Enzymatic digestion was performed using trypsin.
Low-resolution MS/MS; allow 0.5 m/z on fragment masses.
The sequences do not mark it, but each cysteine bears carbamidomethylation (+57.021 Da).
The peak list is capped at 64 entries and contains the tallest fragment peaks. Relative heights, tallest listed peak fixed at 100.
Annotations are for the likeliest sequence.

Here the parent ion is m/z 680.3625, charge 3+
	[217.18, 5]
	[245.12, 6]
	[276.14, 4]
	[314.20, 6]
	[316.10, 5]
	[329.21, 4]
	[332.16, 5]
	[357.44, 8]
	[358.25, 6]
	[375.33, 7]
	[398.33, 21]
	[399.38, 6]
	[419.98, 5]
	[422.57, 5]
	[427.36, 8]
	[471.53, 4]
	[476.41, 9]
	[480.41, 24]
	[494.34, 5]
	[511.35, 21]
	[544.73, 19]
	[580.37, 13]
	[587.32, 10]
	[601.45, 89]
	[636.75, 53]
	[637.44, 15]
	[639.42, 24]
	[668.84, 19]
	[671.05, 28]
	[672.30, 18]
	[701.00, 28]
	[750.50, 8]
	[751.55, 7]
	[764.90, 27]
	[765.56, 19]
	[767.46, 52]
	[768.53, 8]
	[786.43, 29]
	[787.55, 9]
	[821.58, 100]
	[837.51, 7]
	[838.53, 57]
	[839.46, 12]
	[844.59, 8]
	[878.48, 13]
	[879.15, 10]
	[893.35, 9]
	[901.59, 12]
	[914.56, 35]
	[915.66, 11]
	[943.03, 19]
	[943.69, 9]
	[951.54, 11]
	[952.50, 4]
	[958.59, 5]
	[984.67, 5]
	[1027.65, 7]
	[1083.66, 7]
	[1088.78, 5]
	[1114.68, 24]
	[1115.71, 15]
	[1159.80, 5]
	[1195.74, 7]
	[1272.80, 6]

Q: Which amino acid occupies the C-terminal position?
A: Residue: lysine (K).

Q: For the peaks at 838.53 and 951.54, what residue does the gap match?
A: Measured gap 113.01 versus residue mass 113.08: a match to leucine or isoleucine (L/I).

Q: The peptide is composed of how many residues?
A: It has 17 residues.

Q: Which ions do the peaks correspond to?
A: 398.33 y3 +NEK[Label:13C(6)15N(2)], 511.35 y4 +L, 639.42 y5 +Q, 767.46 y6 +Q, 838.53 y7 +A, 419.98 y7^2, 951.54 y8 +L, 476.41 y8^2, 1195.74 y10 +DE, 901.59 y15^2, 375.33 b3 +TK[Label:13C(6)15N(2)]H, 245.12 b4^2 +N, 844.59 b7 +LEI, 480.41 b8^2 +D, 544.73 b9^2 +E, 601.45 b10^2 +L, 1272.80 b11 +A, 636.75 b11^2, 701.00 b12^2 +Q, 764.90 b13^2 +Q, 821.58 b14^2 +L, 878.48 b15^2 +N, 943.03 b16^2 +E, 494.34 y4-17, 750.50 y6-17, 399.38 y3 M+1, 768.53 y6 M+1, 839.46 y7 M+1, 952.50 y8 M+1

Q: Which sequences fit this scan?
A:
* TK[Label:13C(6)15N(2)]HNLEIDELAQQLNEK[Label:13C(6)15N(2)] (0.99)